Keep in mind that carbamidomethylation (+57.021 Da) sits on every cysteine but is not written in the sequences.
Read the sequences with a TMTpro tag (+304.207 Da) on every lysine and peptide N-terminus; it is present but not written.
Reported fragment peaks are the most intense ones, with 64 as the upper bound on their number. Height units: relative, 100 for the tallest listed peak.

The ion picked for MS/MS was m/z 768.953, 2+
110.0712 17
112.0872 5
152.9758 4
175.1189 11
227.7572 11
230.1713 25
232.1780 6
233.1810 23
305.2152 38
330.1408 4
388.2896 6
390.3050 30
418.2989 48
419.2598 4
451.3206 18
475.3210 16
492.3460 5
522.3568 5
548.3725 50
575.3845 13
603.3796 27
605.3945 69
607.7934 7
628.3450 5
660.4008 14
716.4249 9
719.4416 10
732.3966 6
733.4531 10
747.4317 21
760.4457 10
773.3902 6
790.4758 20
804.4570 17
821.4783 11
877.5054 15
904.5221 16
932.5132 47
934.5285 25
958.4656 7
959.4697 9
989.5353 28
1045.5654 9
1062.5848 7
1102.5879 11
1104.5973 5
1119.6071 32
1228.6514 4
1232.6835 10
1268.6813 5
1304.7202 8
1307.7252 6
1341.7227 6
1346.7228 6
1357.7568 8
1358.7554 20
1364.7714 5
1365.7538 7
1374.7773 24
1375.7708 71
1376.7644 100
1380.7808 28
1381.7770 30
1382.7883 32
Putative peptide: LGQGSGQGPK
Posterior probability: 99%
Next best: none
PTMs: only the fixed ones; Elemental formula: C54[13C]14H115N15[15N]4O20; Monoisotopic mass: 1535.8917 Da; Explained intensity: 53%; Backbone bonds with an ion: 9 of 9; Organism: Homo sapiens; Neutral mass: 1535.891 Da; Stretches of unproven order: none
Peaks accounted for: 305.22 [cleaved tag], 330.14 [internal GQGS], 390.31 [a1], 418.30 [b1], 451.32 [y1], 475.32 [b2], 548.37 [y2], 575.38 [a3], 603.38 [b3], 605.39 [y3], 660.40 [b4], 716.42 [y4-NH3], 719.44 [a5], 733.45 [y4], 747.43 [b5], 760.45 [p-NH3++], 790.48 [y5], 804.46 [b6], 877.51 [y6], 904.52 [a7], 932.51 [b7], 934.53 [y7], 989.54 [b8], 1045.57 [y8-NH3], 1062.58 [y8], 1102.59 [y9-NH3], 1119.61 [y9]

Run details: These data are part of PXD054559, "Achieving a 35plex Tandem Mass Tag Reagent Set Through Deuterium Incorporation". Source organism: Homo sapiens. Sample details: material: cells. For digestion, trypsin was used. Precursors were fragmented using HCD.